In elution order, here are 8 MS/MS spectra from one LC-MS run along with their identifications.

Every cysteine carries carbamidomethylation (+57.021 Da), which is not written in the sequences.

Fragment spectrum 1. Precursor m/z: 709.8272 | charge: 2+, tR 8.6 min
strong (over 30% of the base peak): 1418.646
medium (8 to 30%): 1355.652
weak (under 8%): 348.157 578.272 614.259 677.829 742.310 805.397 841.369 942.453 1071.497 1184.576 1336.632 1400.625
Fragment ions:
b(3) 348.157
y(5) 578.272
b(5) 614.259
p-CH4SO(2+) 677.829
b(6) 742.310
y(7) 805.397
y(8) 942.453
y(9) 1071.497
y(10) 1184.576
p 1418.646
Rank 1: SM[+15.9949]LEHQVCGSVR (0.90)

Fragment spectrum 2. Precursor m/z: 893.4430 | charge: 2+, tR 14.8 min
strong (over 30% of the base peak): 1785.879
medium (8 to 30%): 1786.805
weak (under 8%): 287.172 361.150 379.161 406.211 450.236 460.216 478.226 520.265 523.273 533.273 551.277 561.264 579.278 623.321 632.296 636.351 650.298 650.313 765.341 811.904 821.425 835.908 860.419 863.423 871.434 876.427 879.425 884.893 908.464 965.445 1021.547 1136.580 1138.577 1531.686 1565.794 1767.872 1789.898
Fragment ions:
b(4)-H2O 361.150
b(4) 379.161
a(5) 450.236
b(5)-H2O 460.216
b(5) 478.226
y(5) 523.273
a(6) 551.277
b(6)-H2O 561.264
b(6) 579.278
b(7)-H2O 632.296
y(6) 636.351
b(7) 650.313
b(8) 765.341
y(17)(2+) 811.904
y(8) 821.425
b(9)-H2O 860.419
y(9) 908.464
b(10) 965.445
y(10) 1021.547
y(11) 1136.580
y(16) 1565.794
p 1785.879
Rank 1: YGTGVTADISGQISTTSK (0.99)

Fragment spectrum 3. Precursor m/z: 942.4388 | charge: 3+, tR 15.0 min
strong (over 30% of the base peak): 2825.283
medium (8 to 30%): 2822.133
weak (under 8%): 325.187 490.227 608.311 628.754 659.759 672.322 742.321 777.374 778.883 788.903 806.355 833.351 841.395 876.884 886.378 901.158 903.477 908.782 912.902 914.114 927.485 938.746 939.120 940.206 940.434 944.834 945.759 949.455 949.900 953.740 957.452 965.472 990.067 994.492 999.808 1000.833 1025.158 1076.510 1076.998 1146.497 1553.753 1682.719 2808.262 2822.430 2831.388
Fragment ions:
y(4) 490.227
b(13)(2+) 742.321
y(14)(2+) 777.374
b(14)(2+) 806.355
b(15)-NH3(2+) 833.351
y(15)(2+) 841.395
b(16)-NH3(2+) 876.884
y(8) 927.485
b(17)(2+) 949.900
y(19)(2+) 1076.998
y(14) 1553.753
b(15) 1682.719
p 2825.283
Rank 1: GYSDIHNWGNQPNQASEPVQLEADR (0.90)

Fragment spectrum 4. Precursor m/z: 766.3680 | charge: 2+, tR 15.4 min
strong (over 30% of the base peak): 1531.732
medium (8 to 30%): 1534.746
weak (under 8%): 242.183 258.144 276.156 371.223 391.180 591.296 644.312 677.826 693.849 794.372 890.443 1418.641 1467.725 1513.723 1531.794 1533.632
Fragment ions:
b(2) 242.183
y(2)-H2O 258.144
y(2) 276.156
b(3) 371.223
y(3) 391.180
y(5) 591.296
b(6) 794.372
y(11) 1418.641
p 1531.732
Rank 1: LKEEM[+15.9949]FFTVDEK (0.90)

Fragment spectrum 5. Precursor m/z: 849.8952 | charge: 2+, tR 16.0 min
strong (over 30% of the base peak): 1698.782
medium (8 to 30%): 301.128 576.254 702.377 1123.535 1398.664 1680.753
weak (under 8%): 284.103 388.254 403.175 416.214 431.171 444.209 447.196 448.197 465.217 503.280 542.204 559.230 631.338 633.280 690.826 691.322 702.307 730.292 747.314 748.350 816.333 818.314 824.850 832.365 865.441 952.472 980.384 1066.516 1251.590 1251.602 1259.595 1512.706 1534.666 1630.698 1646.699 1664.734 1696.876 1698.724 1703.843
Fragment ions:
b(2)-NH3 284.103
b(2) 301.128
y(3) 388.254
b(3)-NH3 431.171
int. NFQG 447.196
b(3) 448.197
y(4) 503.280
b(4)-NH3 559.230
b(4) 576.254
y(5) 631.338
b(5) 633.280
y(12)-H2O(2+) 690.826
y(12)-NH3(2+) 691.322
y(6) 702.377
b(6)-NH3 730.292
b(6) 747.314
y(13)-NH3(2+) 748.350
b(7)-H2O 816.333
y(7) 865.441
y(8) 952.472
b(8)-NH3 980.384
y(9) 1066.516
y(10) 1123.535
y(11) 1251.602
y(12) 1398.664
y(13) 1512.706
b(13)-H2O 1534.666
p 1698.782
Rank 1: WNFQGNSYAQDQLK (0.99)

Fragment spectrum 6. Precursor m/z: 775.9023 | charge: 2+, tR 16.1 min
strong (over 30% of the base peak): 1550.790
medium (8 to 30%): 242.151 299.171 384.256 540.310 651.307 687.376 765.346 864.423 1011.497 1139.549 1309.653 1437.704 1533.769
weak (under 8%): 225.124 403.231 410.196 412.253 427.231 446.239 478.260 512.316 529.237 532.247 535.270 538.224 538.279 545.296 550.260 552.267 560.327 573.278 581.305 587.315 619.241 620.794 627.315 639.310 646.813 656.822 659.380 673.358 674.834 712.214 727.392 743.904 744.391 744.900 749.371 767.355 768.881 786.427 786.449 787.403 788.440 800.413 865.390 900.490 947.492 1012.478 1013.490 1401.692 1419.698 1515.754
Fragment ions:
b(2)-NH3 225.124
b(2) 242.151
b(3) 299.171
a(4) 384.256
y(3) 403.231
b(4) 412.253
int. QGLQ 427.231
int. GLQF 446.239
a(5) 512.316
b(5) 540.310
y(4) 550.260
y(5)-CH4SO 587.315
y(11)-NH3(2+) 646.813
y(5) 651.307
b(6) 687.376
p-CH4SO(2+) 743.904
y(6) 765.346
b(7) 786.449
y(7) 864.423
b(8) 900.490
y(8)-CH4SO 947.492
y(8) 1011.497
y(9) 1139.549
y(11) 1309.653
y(12)-H2O 1419.698
y(12) 1437.704
p 1550.790
Rank 1: IQGLQFVNTM[+15.9949]QQK (0.99)

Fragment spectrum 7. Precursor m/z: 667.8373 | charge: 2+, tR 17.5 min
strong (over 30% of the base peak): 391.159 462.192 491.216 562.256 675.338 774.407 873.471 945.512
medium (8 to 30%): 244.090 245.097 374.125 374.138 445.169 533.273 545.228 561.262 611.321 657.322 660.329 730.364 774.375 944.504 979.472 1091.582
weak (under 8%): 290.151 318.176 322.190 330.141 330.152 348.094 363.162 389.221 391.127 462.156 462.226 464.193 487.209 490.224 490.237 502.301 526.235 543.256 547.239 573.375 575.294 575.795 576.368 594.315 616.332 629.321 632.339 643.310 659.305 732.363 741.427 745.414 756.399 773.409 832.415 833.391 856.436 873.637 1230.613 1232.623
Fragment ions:
b(2) 244.090
int. FAV 318.176
a(3) 363.162
b(3)-NH3 374.138
b(3) 391.159
b(4)-NH3 445.169
b(4) 462.192
y(4) 491.216
b(5)-H2O 543.256
y(5)-NH3 545.228
b(5) 561.262
y(5) 562.256
b(6)-NH3 643.310
y(6)-H2O 657.322
b(6) 660.329
y(6) 675.338
a(7) 745.414
b(7)-NH3 756.399
b(7) 773.409
y(7) 774.407
y(8)-NH3 856.436
y(8) 873.471
y(9) 944.504
y(10) 1091.582
Rank 1: NEFAVVLASDNR (0.99)

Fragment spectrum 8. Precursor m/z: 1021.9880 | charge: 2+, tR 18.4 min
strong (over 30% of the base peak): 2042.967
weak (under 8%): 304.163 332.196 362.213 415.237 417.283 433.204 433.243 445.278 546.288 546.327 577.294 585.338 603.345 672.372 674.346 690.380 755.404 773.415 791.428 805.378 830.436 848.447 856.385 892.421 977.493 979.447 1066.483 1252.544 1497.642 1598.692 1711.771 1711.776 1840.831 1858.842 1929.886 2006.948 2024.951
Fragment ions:
y(2) 304.163
b(3) 332.196
a(4) 417.283
y(3) 433.204
int. AFIT 433.243
b(4) 445.278
y(4) 546.288
b(5) 546.327
b(6)-H2O 585.338
b(6) 603.345
b(7)-H2O 672.372
y(5) 674.346
b(7) 690.380
b(8)-H2O 773.415
b(8) 791.428
y(6) 805.378
b(9)-H2O 830.436
b(9) 848.447
y(16)(2+) 856.385
y(7) 892.421
b(10) 977.493
y(8) 979.447
y(9) 1066.483
y(11) 1252.544
y(14) 1497.642
y(15) 1598.692
y(16) 1711.776
y(17)-H2O 1840.831
y(17) 1858.842
y(18) 1929.886
p 2042.967
Rank 1: LAFITGSTGESSSMQLEER (0.99)

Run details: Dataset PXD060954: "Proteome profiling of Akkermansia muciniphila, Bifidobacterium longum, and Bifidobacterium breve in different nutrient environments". The sample under study is from Akkermansia muciniphila ATCC BAA-835. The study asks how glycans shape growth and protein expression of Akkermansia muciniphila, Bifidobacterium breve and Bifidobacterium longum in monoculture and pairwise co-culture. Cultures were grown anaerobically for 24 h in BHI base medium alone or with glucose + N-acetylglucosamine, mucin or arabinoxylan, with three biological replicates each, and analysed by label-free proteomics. Sample details: strain: ATCC BAA-835; treatment: monoculture; medium: BHI base medium; material: cell pellet; time: 24 h. The digest was prepared with trypsin. The spectra were recorded on timsTOF Pro.